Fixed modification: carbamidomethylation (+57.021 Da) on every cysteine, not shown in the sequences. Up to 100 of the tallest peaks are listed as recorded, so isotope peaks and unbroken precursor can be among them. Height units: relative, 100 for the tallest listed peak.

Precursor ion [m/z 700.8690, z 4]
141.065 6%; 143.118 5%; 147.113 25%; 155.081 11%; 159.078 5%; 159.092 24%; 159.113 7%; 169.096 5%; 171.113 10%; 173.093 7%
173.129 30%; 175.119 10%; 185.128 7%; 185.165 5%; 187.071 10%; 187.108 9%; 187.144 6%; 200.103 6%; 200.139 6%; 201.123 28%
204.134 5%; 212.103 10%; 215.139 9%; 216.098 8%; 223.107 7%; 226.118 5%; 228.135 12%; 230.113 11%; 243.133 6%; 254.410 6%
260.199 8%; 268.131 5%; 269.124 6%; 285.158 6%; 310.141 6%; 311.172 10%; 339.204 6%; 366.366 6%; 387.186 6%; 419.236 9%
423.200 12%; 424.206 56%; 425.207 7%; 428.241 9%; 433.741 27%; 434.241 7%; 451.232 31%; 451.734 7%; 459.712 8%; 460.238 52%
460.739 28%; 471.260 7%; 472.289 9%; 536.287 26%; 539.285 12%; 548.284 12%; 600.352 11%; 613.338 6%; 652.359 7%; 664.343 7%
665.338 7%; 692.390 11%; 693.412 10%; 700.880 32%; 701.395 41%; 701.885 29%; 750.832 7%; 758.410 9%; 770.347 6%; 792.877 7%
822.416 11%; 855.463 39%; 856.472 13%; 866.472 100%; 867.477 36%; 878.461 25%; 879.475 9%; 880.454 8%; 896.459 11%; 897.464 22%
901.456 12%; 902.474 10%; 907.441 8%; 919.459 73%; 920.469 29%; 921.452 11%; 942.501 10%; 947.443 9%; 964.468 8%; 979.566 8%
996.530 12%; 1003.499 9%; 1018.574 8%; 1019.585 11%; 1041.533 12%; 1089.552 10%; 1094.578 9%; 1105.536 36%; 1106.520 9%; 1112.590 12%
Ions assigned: 919.459 -> y8, 460.238 -> y8++, 701.395 -> y6-CH4SO, 1105.536 -> y10, 451.232 -> y8-H2O++, 920.469 -> y8 isotope, 460.739 -> y8++ isotope, 536.287 -> y4, 423.200 -> y3, 1041.533 -> y10-CH4SO, 539.285 -> b6-NH3, 1112.590 -> b12, 901.456 -> y8-H2O, 230.113 -> b3, 822.416 -> y7, 175.119 -> y1, 942.501 -> b10, 212.103 -> y3++, 311.172 -> b4-H2O, 472.289 -> y4-CH4SO, 1094.578 -> y21++, 428.241 -> y8-CH4SO++, 451.734 -> y8-H2O++ isotope, 664.343 -> y5, 285.158 -> internal-NLG, 613.338 -> b7, 387.186 -> internal-GETV
Shortlist:
* GATVNLGETVGIIAAQSIGEPGTQLTM[Oxidation]R (0.90)
PTMs: oxidation on M27
Theoretical neutral mass: 2799.4437 Da
Bonds covered: 11 of 27
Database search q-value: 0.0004
From protein: DNA-directed RNA polymerase subunit beta' (rpoC, Q6MJ10)
Residues: 892-919
Protein's organism: Bdellovibrio bacteriovorus
Precursor neutral mass: 2799.447 Da
Stretches of unproven order: G1-T3, V4-G7, E8-V10, G11-I12, I13-I18, G19-E20, G22-T23, T26-M27

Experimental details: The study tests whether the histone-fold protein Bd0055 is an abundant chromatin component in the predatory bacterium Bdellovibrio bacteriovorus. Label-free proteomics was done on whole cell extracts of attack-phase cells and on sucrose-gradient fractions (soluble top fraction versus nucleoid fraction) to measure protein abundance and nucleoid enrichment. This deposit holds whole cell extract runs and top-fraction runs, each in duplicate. Conditions of this sample: organism: Bdellovibrio bacteriovorus; material: cells; extract: whole cell extract; method: Q Exactive, HCD, 120 min gradient. Protein cleavage by trypsin. Fragmentation technique: HCD.